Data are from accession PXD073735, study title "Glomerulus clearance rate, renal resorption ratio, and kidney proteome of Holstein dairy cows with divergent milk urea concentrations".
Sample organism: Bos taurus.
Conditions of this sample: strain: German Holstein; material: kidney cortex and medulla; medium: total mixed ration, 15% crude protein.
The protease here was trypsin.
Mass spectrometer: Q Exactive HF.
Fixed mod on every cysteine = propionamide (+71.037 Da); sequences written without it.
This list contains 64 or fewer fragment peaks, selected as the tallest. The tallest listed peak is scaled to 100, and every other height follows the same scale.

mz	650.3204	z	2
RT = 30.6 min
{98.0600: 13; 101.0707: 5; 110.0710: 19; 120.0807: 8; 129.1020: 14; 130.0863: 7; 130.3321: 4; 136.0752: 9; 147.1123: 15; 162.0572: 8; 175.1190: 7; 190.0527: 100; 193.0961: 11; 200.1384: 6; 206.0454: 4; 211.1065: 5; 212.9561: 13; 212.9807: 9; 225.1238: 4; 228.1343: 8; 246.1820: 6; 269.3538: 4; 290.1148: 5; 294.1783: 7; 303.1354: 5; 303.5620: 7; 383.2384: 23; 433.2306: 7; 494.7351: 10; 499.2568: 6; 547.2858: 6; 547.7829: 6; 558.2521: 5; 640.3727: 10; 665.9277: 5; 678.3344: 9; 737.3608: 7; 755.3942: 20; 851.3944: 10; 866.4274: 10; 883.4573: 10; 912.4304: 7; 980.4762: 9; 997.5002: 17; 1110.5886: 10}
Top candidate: (ac)-M(ox)LNQDSAVHVK [99%]
Modifications: acetylation on the N-terminus and oxidation on M1
Precursor error: -2.0 ppm
Matched intensity: 67%
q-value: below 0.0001
Taxon: Bos taurus
Observed mass: 1298.626 Da
Order not fixed by the main ion series: S6-V8
Fragment matches: 147.11 is y1 +K, 246.18 is y2 +V, 383.24 is y3 +H, 640.37 is y6 +SAV, 755.39 is y7 +D, 883.46 is y8 +Q, 997.50 is y9 +N, 499.26 is y9(2+), 1110.59 is y10 +L, 190.05 is b1 +(ac)-M(ox), 303.14 is b2 +L, 129.10 is y1-H2O, 130.09 is y1-NH3, 866.43 is y8-NH3, 433.23 is y8-H2O(2+), 980.48 is y9-NH3, 547.29 is y10-NH3(2+), 162.06 is a1, 200.14 is LN-CO internal, 228.13 is LN internal, 101.07 is imm Q, 110.07 is imm H, 547.78 is y10-NH3(2+) isotope